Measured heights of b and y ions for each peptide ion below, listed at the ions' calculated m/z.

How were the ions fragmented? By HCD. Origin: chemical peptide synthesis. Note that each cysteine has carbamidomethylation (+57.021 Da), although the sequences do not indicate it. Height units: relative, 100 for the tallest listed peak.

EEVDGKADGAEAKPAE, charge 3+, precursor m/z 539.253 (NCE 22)
BEGIN PEAKS
148.060 8% (y1)
219.098 1% (y2)
258.145 1% (y5^2)
259.092 16% (b2)
316.150 10% (y3)
322.666 6% (y6^2)
358.185 5% (y7^2)
386.695 3% (y8^2)
422.688 1% (b8^2)
444.245 7% (y4)
451.199 1% (b9^2)
473.188 1% (b4)
479.727 1% (y10^2)
486.717 1% (b10^2)
515.282 32% (y5)
543.775 4% (y11^2)
551.238 1% (b11^2)
572.286 39% (y12^2)
629.799 100% (y13^2)
644.325 33% (y6)
679.333 57% (y14^2)
715.362 2% (y7)
734.849 1% (b15^2)
743.855 2% (y15^2)
772.384 3% (y8)
844.368 1% (b8)
887.411 1% (y9)
901.390 1% (b9)
958.448 1% (y10)
972.427 1% (b10)
END PEAKS

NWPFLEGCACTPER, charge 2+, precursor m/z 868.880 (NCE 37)
BEGIN PEAKS
175.119 42% (y1)
301.130 11% (b2)
398.182 11% (b3)
401.214 30% (y3)
502.262 10% (y4)
662.293 15% (y5)
718.818 4% (y12^2)
733.330 22% (y6)
893.360 22% (y7)
950.382 100% (y8)
1079.424 80% (y9)
1192.509 71% (y10)
1339.577 41% (y11)
1436.630 80% (y12)
END PEAKS

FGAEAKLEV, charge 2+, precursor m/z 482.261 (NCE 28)
BEGIN PEAKS
118.086 27% (y1)
205.097 100% (b2)
247.129 3% (y2)
276.134 26% (b3)
360.213 4% (y3)
380.216 4% (y7^2)
405.177 8% (b4)
423.721 10% (b8^2)
476.214 6% (b5)
488.308 19% (y4)
559.345 45% (y5)
604.309 6% (b6)
688.388 34% (y6)
717.393 19% (b7)
759.425 45% (y7)
816.446 89% (y8)
846.436 26% (b8)
END PEAKS

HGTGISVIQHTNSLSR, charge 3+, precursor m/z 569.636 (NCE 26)
BEGIN PEAKS
175.119 11% (y1)
195.088 58% (b2)
262.151 3% (y2)
296.135 5% (b3)
326.674 9% (b7^2)
375.235 4% (y3)
383.216 11% (b8^2)
407.712 49% (y7^2)
462.267 9% (y4)
466.241 11% (b5)
471.741 13% (y8^2)
515.775 30% (b10^2)
528.283 19% (y9^2)
553.273 21% (b6)
566.299 24% (b11^2)
576.310 50% (y5)
577.817 5% (y10^2)
621.333 21% (y11^2)
623.320 4% (b12^2)
652.341 71% (b7)
666.836 5% (b13^2)
677.358 100% (y6)
706.386 32% (y13^2)
756.910 62% (y14^2)
765.425 36% (b8)
766.894 4% (b15^2)
785.421 100% (y15^2)
814.417 99% (y7)
893.484 56% (b9)
942.475 51% (y8)
1055.559 16% (y9)
1241.660 4% (y11)
END PEAKS

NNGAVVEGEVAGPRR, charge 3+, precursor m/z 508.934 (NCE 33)
BEGIN PEAKS
175.119 9% (y1)
214.640 1% (y3^2)
229.093 17% (b2)
243.151 1% (y4^2)
278.669 2% (y5^2)
286.115 10% (b3)
328.204 6% (y6^2)
357.152 5% (b4)
392.725 1% (y7^2)
421.236 31% (y8^2)
428.273 1% (y3)
456.220 1% (b5)
485.294 3% (y4)
485.757 42% (y9^2)
535.291 100% (y10^2)
556.331 5% (y5)
584.825 72% (y11^2)
620.344 28% (y12^2)
648.855 78% (y13^2)
655.400 2% (y6)
705.876 9% (y14^2)
841.464 3% (y8)
970.506 2% (y9)
1069.575 1% (y10)
END PEAKS

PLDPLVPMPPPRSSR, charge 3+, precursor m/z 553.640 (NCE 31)
BEGIN PEAKS
175.119 2% (y1)
211.144 19% (b2)
326.171 36% (b3)
398.725 10% (y7^2)
423.224 1% (b4)
464.245 1% (y8^2)
512.771 44% (y9^2)
536.308 3% (b5)
562.306 11% (y10^2)
618.848 6% (y11^2)
635.376 3% (b6)
667.374 100% (y12^2)
699.384 1% (b13^2)
699.390 1% (y6)
724.888 27% (y13^2)
781.430 9% (y14^2)
796.442 5% (y7)
1024.536 13% (y9)
END PEAKS

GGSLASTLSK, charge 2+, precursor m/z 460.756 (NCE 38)
BEGIN PEAKS
115.050 8% (b2)
147.113 25% (y1)
202.082 27% (b3)
234.145 55% (y2)
268.158 2% (y5^2)
315.166 3% (b4)
347.229 21% (y3)
432.245 2% (y9^2)
448.277 13% (y4)
535.309 49% (y5)
606.346 100% (y6)
719.430 12% (y7)
806.462 4% (y8)
END PEAKS

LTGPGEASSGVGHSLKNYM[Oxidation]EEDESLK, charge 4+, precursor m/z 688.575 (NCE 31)
BEGIN PEAKS
147.113 51% (y1)
215.139 79% (b2)
260.197 23% (y2)
347.229 39% (y3)
476.271 41% (y4)
591.298 9% (y5)
599.277 26% (y15^3)
632.300 9% (y16^3)
651.307 17% (y17^3)
680.318 36% (y18^3)
701.314 18% (y11^2)
709.328 47% (y19^3)
720.341 18% (y6)
733.007 98% (y20^3)
757.856 23% (y12^2)
776.022 24% (y21^3)
795.029 61% (y22^3)
800.378 21% (b9)
801.372 46% (y13^2)
802.357 23% (b23^3)
827.380 100% (y23^3)
831.368 15% (b24^3)
846.387 97% (y24^3)
849.384 32% (y7)
857.400 12% (b10)
869.901 19% (y14^2)
878.437 9% (b18^2)
880.069 19% (y25^3)
898.412 84% (y15^2)
947.946 10% (y16^2)
951.954 11% (b19^2)
976.457 23% (y17^2)
996.419 15% (y8)
1019.973 35% (y18^2)
1063.489 81% (y19^2)
1099.008 99% (y20^2)
1163.529 18% (y21^2)
1192.040 38% (y22^2)
1273.525 16% (y10)
END PEAKS

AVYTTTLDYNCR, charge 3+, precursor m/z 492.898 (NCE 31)
BEGIN PEAKS
171.113 22% (b2)
175.119 23% (y1)
225.100 3% (y3^2)
306.632 6% (y4^2)
334.176 2% (b3)
335.150 16% (y2)
364.145 2% (y5^2)
449.193 61% (y3)
612.256 73% (y4)
727.283 100% (y5)
840.367 24% (y6)
941.415 8% (y7)
END PEAKS